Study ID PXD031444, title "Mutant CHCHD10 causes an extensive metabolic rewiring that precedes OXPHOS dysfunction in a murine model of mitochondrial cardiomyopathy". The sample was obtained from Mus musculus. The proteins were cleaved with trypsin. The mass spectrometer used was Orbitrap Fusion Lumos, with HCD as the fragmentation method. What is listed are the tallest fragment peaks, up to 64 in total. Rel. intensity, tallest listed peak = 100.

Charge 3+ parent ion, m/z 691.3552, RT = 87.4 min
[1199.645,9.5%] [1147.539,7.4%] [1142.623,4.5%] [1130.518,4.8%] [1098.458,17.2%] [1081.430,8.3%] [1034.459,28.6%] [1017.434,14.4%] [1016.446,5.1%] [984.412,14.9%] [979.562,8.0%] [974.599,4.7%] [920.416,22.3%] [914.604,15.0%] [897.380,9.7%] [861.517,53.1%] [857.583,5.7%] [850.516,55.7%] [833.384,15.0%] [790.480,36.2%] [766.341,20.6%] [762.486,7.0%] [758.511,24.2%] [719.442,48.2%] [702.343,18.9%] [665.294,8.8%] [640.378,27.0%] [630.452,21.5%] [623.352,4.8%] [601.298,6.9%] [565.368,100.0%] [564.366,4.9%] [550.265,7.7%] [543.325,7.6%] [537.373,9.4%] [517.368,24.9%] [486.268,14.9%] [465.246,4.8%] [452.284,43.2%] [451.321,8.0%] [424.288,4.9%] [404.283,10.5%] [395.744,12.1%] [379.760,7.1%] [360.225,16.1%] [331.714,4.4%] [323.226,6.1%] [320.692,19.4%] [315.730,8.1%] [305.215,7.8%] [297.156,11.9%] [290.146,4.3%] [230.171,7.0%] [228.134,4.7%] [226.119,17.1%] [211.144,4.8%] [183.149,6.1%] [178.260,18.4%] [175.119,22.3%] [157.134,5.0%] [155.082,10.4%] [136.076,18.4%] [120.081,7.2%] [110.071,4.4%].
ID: [TMTpro]-FIPGAALNSMTDM[Oxidation]LDR (prob. 99%)
PTMs: a TMTpro tag on the N-terminus and oxidation on M13; Chemical formula: C83[13C]7H147N21[15N]2O28S2; Monoisotopic mass: 2071.0403 Da; Precursor mass error: +1.7 ppm; Intensity explained: 61%; Bonds covered: 13 of 15; Protein: Isoleucine--tRNA ligase, mitochondrial (Iars2, Q8BIJ6); Protein positions: 501-516; Taxon: Mus musculus; Observed mass: 2071.044 Da
Annotation:
565.368  b2
861.517  b6
719.442  b4
452.284  b1
790.480  b5
1034.459  y9-CH4SO
920.416  y8-CH4SO
175.119  y1
766.341  y6
702.343  y6-CH4SO
1098.458  y9
226.119  internal PGA
833.384  y7-CH4SO
486.268  y4-CH4SO
984.412  y8
297.156  internal PGAA
155.082  internal PG
897.380  y7
537.373  a2
665.294  y5
1081.430  y9-NH3
305.215  whole tag
550.265  y4
1147.539  y10-CH4SO
120.081  F immonium
762.486  a5
601.298  y5-CH4SO
183.149  internal IP-CO
424.288  a1
211.144  internal IP
228.134  internal LN
974.599  b7
290.146  y2